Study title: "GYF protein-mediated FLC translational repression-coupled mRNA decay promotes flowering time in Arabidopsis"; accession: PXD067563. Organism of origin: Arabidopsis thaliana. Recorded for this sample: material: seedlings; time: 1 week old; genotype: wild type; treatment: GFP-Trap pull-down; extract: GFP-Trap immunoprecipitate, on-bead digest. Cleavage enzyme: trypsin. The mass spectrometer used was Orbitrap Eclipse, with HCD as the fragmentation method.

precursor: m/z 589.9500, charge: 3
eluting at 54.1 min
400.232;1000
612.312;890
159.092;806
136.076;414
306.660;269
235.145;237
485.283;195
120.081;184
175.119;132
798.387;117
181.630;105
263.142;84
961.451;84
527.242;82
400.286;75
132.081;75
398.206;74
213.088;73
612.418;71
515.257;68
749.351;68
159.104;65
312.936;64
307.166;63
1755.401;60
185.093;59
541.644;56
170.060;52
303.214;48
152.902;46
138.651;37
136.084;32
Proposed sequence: YVSAGSIEYWPDPQR (confidence 0.99)
Modifications: none
Share of listed intensity explained: 74%
Bond coverage: 7 of 14
Precursor neutral mass: 1766.828 Da
Assignments: imm. Y at 136.076; imm. W at 159.092; y1+ at 175.119; PD-CO internal at 185.093; PD internal at 213.088; a2+ at 235.145; b2+ at 263.142; y5++ at 306.660; y3+ at 400.232; y4+ at 515.257; y5+ at 612.312; y6+ at 798.387; y7+ at 961.451